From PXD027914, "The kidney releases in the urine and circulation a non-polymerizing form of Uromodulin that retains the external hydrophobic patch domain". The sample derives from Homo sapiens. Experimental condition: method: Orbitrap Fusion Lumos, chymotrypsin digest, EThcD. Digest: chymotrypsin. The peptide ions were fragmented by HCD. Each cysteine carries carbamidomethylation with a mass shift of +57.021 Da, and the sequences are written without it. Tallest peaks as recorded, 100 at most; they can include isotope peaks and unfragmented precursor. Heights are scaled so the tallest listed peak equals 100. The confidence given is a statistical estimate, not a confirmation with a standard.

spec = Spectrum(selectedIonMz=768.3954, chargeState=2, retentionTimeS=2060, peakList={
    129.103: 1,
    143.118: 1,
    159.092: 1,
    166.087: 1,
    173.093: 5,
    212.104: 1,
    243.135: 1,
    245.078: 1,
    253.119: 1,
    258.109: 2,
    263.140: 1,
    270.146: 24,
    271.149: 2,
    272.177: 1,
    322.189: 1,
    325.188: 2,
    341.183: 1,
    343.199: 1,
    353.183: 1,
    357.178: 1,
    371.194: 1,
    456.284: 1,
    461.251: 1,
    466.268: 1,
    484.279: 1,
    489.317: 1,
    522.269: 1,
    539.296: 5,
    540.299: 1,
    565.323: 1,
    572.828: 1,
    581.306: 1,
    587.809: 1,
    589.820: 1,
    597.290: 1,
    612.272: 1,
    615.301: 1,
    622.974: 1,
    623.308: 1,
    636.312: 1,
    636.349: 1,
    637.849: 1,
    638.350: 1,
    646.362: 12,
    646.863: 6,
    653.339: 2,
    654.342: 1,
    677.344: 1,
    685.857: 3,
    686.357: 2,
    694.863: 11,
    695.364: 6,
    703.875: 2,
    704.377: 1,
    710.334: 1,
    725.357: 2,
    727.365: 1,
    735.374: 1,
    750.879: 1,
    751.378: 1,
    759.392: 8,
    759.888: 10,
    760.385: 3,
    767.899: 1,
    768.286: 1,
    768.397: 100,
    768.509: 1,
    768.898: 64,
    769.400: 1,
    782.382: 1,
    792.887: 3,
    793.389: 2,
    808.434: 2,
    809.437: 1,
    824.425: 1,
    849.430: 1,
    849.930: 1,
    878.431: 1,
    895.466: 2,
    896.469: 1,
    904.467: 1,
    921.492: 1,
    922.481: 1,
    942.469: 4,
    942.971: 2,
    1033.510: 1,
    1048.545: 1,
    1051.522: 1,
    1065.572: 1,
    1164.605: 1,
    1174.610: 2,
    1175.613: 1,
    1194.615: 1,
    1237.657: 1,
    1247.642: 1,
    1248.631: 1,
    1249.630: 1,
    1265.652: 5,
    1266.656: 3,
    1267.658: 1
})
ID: EDIKENLESRRF (secure, 99%)
Bonds covered: 7 of 11
Protein match: 3-mercaptopyruvate sulfurtransferase (MPST, P25325)
Position in protein: 167-178
Species: Homo sapiens
Order not shown by the fragments: K4-E5, N6-E8, S9-R10
Annotation:
  166.087 y1
  245.078 b2
  322.189 y2
  357.178 internal ENL
  461.251 y7^2+
  565.323 y4
  581.306 y9-NH3^2+
  589.820 y9^2+
  597.290 b5-H2O
  615.301 b5
  637.849 y10-NH3^2+
  638.350 y10-NH3^2+ M+1
  646.362 y10^2+
  646.863 y10^2+ M+1
  677.344 y5-NH3
  685.857 b11^2+
  686.357 b11^2+ M+1
  703.875 y11^2+
  704.377 y11^2+ M+1
  759.392 p-H2O^2+
  759.888 p-NH3^2+
  760.385 p-NH3^2+ M+1
  768.397 p^2+
  768.898 p^2+ M+1
  769.400 p^2+ M+2
  824.425 b7-H2O
  904.467 y7-NH3
  921.492 y7
  1033.510 y8-NH3